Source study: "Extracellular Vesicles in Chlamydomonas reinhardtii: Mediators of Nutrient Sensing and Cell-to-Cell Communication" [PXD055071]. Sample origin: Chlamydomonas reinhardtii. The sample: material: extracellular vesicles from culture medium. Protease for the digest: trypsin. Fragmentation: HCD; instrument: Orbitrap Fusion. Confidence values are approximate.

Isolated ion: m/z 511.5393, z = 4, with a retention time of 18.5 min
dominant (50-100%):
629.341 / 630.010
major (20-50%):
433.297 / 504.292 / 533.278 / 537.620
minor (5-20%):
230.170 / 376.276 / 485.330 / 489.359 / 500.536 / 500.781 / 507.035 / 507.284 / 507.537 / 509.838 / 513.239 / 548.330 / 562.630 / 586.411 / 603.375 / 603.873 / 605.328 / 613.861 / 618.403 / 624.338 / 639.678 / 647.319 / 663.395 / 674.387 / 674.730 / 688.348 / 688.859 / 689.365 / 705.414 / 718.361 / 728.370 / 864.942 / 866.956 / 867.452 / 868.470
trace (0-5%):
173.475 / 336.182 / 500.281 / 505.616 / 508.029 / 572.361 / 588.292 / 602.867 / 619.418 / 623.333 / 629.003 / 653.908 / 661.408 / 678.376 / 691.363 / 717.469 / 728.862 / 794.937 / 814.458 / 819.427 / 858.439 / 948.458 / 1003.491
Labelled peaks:
- 504.292: y10+++
- 433.297: y2+
- 533.278: b3+
- 509.838: y5++
- 230.170: tag ion
- 376.276: y1+
- 507.284: prec-NH3++++
- 718.361: b5+
- 647.319: b4+
- 507.537: prec-NH3++++ isotope
- 613.861: y7++
- 663.395: y8++
- 548.330: y3+
- 507.035: prec-H2O++++
- 661.408: y4+
ID: [+229.1629]-TSDNAVADK[+229.1629]IDGK[+229.1629], carrying a sodium ion in place of a proton (+21.982 Da) at an undetermined site
Probability correct: 90%
Protein match: Flagellar associated protein (CHLRE_02g081050v5, A0A2K3E0J7)
Residues: 165-177
Species: Chlamydomonas reinhardtii
Neutral mass: 2042.128 Da